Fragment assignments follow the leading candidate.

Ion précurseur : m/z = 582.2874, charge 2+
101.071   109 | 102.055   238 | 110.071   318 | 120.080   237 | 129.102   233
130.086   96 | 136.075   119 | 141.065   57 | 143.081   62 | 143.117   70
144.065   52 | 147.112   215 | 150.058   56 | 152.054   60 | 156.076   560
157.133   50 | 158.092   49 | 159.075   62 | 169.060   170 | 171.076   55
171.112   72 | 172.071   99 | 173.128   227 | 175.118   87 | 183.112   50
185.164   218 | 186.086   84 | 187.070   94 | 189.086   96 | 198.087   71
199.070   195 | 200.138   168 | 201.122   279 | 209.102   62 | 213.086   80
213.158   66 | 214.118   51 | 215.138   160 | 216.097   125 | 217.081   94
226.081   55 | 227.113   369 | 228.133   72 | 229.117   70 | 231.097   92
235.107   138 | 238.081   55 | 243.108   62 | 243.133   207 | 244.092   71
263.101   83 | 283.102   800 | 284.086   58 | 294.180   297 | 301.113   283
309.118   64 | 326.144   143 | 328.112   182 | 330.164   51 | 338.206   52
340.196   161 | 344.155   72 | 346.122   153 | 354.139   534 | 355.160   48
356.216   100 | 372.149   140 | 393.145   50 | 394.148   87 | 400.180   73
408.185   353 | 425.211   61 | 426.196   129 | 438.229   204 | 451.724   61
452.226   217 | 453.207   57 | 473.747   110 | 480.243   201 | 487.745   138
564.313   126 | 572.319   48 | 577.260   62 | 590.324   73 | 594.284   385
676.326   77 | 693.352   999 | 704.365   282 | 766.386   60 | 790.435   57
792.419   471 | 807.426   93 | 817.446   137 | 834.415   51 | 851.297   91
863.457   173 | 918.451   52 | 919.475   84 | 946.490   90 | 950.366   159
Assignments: 102.055 is a_1, 120.080 is imm. F, 129.102 is y_1-H2O, 130.086 is y_1-NH3, 147.112 is y_1, 159.075 is a_2, 169.060 is b_2-H2O, 187.070 is b_2, 243.108 is internal GNA, 283.102 is b_3-H2O, 284.086 is b_3-NH3, 294.180 is y_2, 301.113 is b_3, 344.155 is a_4, 354.139 is b_4-H2O, 372.149 is b_4, 400.180 is internal VNGE, 453.207 is b_5-H2O, 480.243 is y_4, 577.260 is y_5-NH3, 594.284 is y_5, 676.326 is y_6-NH3, 693.352 is y_6, 792.419 is y_7, 863.457 is y_8
Leading candidate: EGNAVVNGEFK
Confidence in the match: 99%
Molecular formula: C50H78N14O18
Theoretical neutral mass: 1162.5619 Da
Error: -1.4 ppm
Share of listed intensity explained: 41%
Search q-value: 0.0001
Source protein: thioredoxin-dependent peroxiredoxin (LOC116302337, A0A6P8IL11)
Location: 74-84
Neutral mass: 1162.560 Da
Cleavage: one end was not made by the enzyme
Order taken from the database: E1-G2, G8-E9

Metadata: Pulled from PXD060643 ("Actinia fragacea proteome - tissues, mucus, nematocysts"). Species of origin: Actinia fragacea. Sample conditions: extract: SDT buffer protein extract, trypsin digest. Peptides were generated by digestion with trypsin. Instrument: Q Exactive HF, HCD.